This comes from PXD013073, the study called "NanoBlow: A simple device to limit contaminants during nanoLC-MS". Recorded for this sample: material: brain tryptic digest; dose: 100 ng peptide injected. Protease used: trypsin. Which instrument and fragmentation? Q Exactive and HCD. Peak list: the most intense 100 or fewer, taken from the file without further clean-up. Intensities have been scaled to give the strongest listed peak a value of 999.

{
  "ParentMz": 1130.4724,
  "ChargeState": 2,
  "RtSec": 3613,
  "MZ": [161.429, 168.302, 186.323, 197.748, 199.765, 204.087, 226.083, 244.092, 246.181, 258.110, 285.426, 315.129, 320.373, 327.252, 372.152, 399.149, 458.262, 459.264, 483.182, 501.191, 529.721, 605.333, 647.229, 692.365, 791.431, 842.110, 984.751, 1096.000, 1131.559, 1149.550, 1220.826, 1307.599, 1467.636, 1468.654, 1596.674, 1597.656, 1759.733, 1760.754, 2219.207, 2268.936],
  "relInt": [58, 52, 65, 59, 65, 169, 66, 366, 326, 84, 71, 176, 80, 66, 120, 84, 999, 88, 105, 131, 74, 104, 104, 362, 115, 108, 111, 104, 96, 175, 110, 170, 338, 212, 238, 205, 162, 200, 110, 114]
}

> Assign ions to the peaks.
  246.181 y2
  458.262 y4
  605.333 y5
  692.365 y6
  791.431 y7
  1149.550 y10
  1307.599 y12
  1467.636 y13
  1596.674 y14
  1759.733 y15
  244.092 b2
  315.129 b3
  372.152 b4
  501.191 b5
  226.083 b2-H2O
  483.182 b5-H2O
  647.229 b6-NH3
  258.110 AGE internal
  459.264 y4 13C

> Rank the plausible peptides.
DQAGEYEC[Carbamidomethyl]SAENDVSFPDVK, 99%

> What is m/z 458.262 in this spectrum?
m/z 458.262 is labelled y4, which refers to the last 4 residues (PDVK), charge 1+.

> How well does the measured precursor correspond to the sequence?
The m/z calculates to 1130.4710, so the error is +1.3 ppm.